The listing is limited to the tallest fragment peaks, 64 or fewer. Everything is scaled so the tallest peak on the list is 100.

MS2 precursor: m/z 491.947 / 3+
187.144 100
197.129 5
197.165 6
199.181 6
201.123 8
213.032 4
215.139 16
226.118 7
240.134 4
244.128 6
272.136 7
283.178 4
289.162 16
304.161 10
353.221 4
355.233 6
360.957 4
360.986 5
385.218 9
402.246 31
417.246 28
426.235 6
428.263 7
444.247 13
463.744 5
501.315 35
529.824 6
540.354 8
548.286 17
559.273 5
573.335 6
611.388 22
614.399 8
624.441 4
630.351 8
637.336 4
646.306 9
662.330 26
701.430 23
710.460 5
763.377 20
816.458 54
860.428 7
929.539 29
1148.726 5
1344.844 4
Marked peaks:
187.144 → a2
197.129 → b2-H2O
201.123 → int. LS
215.139 → b2
244.128 → int. DK
272.136 → y2-NH3
289.162 → y2
385.218 → y3-NH3
402.246 → y3
444.247 → int. LSDK
501.315 → y4
614.399 → y5
630.351 → y11²⁺
701.430 → y6
816.458 → y7
860.428 → b8
929.539 → y8
Assignment: TLSDKIDSLVLNR 0.99
PTMs: none | Theoretical neutral mass: 1472.8199 Da | Intensity explained: 60% | Measured neutral mass: 1472.819 Da | Order not shown by the fragments: T1-L2, S3-K5, N12-R13
Probable second peptide in the scan: KQLIGAVTNMIER (3+, m/z 491.61): y2 304.161, y3 417.246, b5 540.354, y4 548.286, b6 611.388, y5 662.330, b7 710.460, y6 763.377

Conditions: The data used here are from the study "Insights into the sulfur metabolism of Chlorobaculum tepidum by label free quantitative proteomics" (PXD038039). The sample material stems from Chlorobaculum tepidum TLS. Proteolysis: trypsin. Dissociation method: HCD.